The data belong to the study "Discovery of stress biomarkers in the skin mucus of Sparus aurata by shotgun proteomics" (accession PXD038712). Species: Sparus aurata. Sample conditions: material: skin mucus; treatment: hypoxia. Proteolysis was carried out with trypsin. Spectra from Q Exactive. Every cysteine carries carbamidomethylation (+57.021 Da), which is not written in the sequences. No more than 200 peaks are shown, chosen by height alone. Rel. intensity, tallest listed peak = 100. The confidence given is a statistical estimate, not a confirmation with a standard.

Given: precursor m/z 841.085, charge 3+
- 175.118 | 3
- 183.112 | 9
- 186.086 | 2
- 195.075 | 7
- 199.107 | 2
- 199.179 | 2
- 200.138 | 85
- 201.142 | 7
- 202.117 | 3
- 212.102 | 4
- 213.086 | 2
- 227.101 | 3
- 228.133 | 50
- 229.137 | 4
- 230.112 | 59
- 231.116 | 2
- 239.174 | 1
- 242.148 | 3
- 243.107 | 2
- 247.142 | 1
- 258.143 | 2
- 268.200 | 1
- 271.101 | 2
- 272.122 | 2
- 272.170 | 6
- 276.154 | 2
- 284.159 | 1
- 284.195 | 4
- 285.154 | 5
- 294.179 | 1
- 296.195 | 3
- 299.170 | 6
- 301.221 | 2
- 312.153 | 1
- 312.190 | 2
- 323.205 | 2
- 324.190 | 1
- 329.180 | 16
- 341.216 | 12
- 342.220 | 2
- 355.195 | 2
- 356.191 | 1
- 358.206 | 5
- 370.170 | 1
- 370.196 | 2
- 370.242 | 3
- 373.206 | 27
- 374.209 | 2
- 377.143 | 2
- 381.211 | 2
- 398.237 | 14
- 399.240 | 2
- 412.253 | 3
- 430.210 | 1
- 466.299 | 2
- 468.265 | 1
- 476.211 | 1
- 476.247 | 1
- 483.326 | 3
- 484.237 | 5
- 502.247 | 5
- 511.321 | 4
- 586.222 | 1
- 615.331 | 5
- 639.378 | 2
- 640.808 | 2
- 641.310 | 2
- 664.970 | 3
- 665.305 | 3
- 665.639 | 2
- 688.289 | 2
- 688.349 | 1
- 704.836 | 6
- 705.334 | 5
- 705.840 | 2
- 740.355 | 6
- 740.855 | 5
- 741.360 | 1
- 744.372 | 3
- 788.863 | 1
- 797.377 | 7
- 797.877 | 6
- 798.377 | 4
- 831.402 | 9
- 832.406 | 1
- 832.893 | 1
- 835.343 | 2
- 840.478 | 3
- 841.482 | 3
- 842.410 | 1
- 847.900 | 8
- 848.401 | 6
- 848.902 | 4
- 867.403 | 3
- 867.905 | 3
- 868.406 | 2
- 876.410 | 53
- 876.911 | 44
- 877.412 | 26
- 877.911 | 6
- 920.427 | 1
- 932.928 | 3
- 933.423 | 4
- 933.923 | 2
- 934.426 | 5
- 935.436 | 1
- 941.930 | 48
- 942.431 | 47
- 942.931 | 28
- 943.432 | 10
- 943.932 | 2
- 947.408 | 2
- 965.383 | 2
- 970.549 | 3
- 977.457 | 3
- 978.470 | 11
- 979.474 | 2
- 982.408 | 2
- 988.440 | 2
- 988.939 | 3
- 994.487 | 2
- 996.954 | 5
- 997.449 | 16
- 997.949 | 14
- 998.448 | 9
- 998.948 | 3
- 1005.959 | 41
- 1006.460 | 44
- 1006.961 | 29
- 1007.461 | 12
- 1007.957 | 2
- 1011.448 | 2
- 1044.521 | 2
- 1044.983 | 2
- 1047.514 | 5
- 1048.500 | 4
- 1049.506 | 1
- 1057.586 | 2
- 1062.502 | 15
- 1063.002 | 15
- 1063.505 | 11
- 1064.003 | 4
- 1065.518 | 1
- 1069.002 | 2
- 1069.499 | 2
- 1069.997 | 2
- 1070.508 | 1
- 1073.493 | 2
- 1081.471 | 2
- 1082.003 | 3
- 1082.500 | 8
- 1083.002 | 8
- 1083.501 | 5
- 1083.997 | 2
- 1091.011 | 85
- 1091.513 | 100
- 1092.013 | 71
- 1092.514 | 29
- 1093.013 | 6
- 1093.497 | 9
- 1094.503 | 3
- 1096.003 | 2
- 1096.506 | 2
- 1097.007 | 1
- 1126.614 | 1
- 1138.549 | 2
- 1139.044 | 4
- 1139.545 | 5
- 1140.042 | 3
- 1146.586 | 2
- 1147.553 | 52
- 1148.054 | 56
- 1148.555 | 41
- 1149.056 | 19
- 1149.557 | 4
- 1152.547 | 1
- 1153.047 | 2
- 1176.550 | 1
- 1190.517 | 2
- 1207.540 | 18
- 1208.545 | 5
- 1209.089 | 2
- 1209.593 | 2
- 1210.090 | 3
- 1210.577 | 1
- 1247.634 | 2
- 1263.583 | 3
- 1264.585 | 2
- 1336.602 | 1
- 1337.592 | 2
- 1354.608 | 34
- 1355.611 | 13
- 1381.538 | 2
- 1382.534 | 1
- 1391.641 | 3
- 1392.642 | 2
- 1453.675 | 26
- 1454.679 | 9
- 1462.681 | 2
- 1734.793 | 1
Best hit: NIIGLQMGTNAGASQAGMTGYGRPR (very high)
Modified residues: none; Molecular formula: C104H173N35O34S2; Calculated monoisotopic mass: 2520.2326 Da; Matched intensity: 75%; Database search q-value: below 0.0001; Order not shown by the fragments: N1-I2, G12-A13, S14-Q15, G17-R23
Ions assigned:
175.12	y(1)
186.09	int(NA)
200.14	a(2)
201.14	a(2) 13C
228.13	b(2)
229.14	b(2) 13C
242.15	int(LQ)
243.11	int(NAG)
272.17	y(2)
284.20	int(IIG)
299.17	int(GLQ)
323.21	b(3)-H2O
324.19	b(3)-NH3
341.22	b(3)
342.22	b(3) 13C
370.24	a(4)
381.21	b(4)-NH3
398.24	b(4)
399.24	b(4) 13C
412.25	int(IGLQ)
430.21	int(GLQM)
468.27	y(4)-NH3
483.33	a(5)
511.32	b(5)
639.38	b(6)
640.81	y(12)++
641.31	y(12)++ 13C
688.35	y(6)-NH3
704.84	y(14)++
705.33	y(14)++ 13C
705.84	y(14)++ 13C2
740.36	y(15)++
740.86	y(15)++ 13C
741.36	y(15)++ 13C2
788.86	y(16)-NH3++
797.38	y(16)++
797.88	y(16)++ 13C
798.38	y(16)++ 13C2
847.90	y(17)++
848.40	y(17)++ 13C
848.90	y(17)++ 13C2
867.40	y(18)-H2O++
867.91	y(18)-H2O++ 13C
868.41	y(18)-H2O++ 13C2
876.41	y(18)++
876.91	y(18)++ 13C
877.41	y(18)++ 13C2
877.91	y(18)++ 13C3
920.43	y(8)-NH3
932.93	y(19)-H2O++
933.42	y(19)-NH3++
933.92	y(19)-NH3++ 13C
941.93	y(19)++
942.43	y(19)++ 13C
942.93	y(19)++ 13C2
943.43	y(19)++ 13C3
977.46	y(9)-NH3
994.49	y(9)
996.95	y(20)-H2O++
997.45	y(20)-NH3++
997.95	y(20)-NH3++ 13C
998.45	y(20)-NH3++ 13C2
998.95	y(20)-NH3++ 13C3
1005.96	y(20)++
1006.46	y(20)++ 13C
1006.96	y(20)++ 13C2
1007.46	y(20)++ 13C3
1047.51	y(10)-H2O
1048.50	y(10)-NH3
1049.51	y(10)-NH3 13C
1062.50	y(21)++
1063.00	y(21)++ 13C
1063.51	y(21)++ 13C2
1064.00	y(21)++ 13C3
1065.52	y(10)
1082.00	y(22)-H2O++
1082.50	y(22)-NH3++
1083.00	y(22)-NH3++ 13C
1083.50	y(22)-NH3++ 13C2
1084.00	y(22)-NH3++ 13C3
1091.01	y(22)++
1091.51	y(22)++ 13C
1092.01	y(22)++ 13C2
1092.51	y(22)++ 13C3
1138.55	y(23)-H2O++
1139.04	y(23)-NH3++
1139.55	y(23)-NH3++ 13C
1140.04	y(23)-NH3++ 13C2
1147.55	y(23)++
1148.05	y(23)++ 13C
1148.56	y(23)++ 13C2
1149.06	y(23)++ 13C3
1176.55	y(11)-NH3
1263.58	y(12)-NH3
1264.59	y(12)-NH3 13C
1391.64	y(14)-NH3
1392.64	y(14)-NH3 13C
1462.68	y(15)-NH3
1734.79	y(18)-NH3